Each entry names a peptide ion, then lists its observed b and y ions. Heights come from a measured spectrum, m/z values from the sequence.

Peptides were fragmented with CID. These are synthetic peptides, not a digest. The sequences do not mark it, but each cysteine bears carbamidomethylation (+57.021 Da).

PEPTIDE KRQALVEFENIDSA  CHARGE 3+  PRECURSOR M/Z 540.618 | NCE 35
177.087 : 4 = y2
207.135 : 1 = b3(2+)
285.203 : 1 = b2
292.114 : 2 = y3
299.195 : 2 = b5(2+)
348.729 : 6 = b6(2+)
405.198 : 1 = y4
413.251 : 6 = b7(2+)
413.262 : 6 = b3
484.299 : 1 = b4
486.785 : 5 = b8(2+)
519.241 : 16 = y5
551.306 : 7 = b9(2+)
597.383 : 1 = b5
608.328 : 22 = b10(2+)
648.284 : 1 = y6
664.870 : 100 = b11(2+)
696.452 : 1 = b6
722.383 : 69 = b12(2+)
746.376 : 1 = y13(2+)
765.899 : 51 = b13(2+)
795.352 : 1 = y7
825.494 : 1 = b7
924.395 : 1 = y8
972.562 : 1 = b8
1023.463 : 1 = y9
1101.605 : 1 = b9
1207.584 : 1 = y11

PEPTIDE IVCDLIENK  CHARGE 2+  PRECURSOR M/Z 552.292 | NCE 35
213.160 : 18 = b2
261.156 : 6 = y2
373.190 : 12 = b3
390.198 : 14 = y3
446.216 : 21 = y7(2+)
488.217 : 4 = b4
495.750 : 7 = y8(2+)
503.282 : 10 = y4
601.301 : 11 = b5
616.366 : 5 = y5
714.385 : 18 = b6
731.393 : 17 = y6
843.428 : 8 = b7
891.424 : 100 = y7
957.471 : 4 = b8
990.492 : 5 = y8

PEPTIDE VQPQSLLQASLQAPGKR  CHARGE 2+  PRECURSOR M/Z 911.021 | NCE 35
303.214 : 1 = y2
325.187 : 1 = b3
360.235 : 1 = y3
453.246 : 1 = b4
457.288 : 9 = y4
464.272 : 1 = y9(2+)
528.301 : 5 = y10(2+)
528.325 : 5 = y5
540.278 : 1 = b5
584.844 : 1 = y11(2+)
641.385 : 1 = y12(2+)
653.362 : 2 = b6
656.384 : 4 = y6
684.902 : 1 = y13(2+)
766.446 : 2 = b7
769.468 : 3 = y7
797.457 : 100 = y15(2+)
856.500 : 8 = y8
861.487 : 1 = y16(2+)
894.504 : 3 = b8
927.537 : 8 = y9
965.541 : 2 = b9
1052.573 : 1 = b10
1055.596 : 8 = y10
1165.658 : 1 = b11
1168.680 : 7 = y11
1281.764 : 2 = y12
1293.716 : 2 = b12
1364.753 : 4 = b13
1368.796 : 3 = y13
1496.854 : 1 = y14
1518.828 : 1 = b15
1593.907 : 5 = y15
1646.922 : 1 = b16
1721.966 : 1 = y16